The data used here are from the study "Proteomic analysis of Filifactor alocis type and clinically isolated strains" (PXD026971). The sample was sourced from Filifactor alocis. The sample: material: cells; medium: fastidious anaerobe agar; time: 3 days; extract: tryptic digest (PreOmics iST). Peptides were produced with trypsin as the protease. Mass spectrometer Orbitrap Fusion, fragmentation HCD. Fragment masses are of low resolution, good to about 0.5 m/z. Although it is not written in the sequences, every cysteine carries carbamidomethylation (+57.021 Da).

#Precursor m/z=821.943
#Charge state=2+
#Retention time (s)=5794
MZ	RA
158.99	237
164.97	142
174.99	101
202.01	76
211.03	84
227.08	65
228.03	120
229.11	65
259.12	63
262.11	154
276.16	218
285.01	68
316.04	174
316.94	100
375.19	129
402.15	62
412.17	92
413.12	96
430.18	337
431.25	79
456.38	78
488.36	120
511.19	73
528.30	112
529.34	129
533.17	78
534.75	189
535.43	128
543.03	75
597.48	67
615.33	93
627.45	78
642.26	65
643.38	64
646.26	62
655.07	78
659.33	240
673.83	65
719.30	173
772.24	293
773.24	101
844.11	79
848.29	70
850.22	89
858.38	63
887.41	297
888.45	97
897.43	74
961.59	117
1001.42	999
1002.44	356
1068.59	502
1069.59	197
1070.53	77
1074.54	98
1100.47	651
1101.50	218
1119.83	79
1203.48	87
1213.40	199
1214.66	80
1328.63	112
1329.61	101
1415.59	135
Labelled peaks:
- y1 +R, 174.99
- y2 +S, 262.11
- y3 +L, 375.19
- y4 +L, 488.36
- y6 +GN, 659.33
- y7 +L, 772.24
- y8 +D, 887.41
- y9 +N, 1001.42
- y10 +V, 1100.47
- y12 +DL, 1328.63
- y13 +S, 1415.59
- b2 +IN, 228.03
- b4 +SD, 430.18
- b2-NH3, 211.03
- b4-H2O, 412.17
- b4-NH3, 413.12
- a4, 402.15
- b4+i, 431.25
- y7+i, 773.24
- y8+i, 888.45
- y9+i, 1002.44
- y10+i, 1101.50
- y12+i, 1329.61
Match: INSDLVNDLGNLLSR [99%]
Elemental formula: C69H119N21O25 | Calculated mass: 1641.8686 Da | Explained intensity: 52% | From protein: Methionine--tRNA ligase (metG, D6GRZ5) | Residues the ladder does not order: I1-N2, G10-N11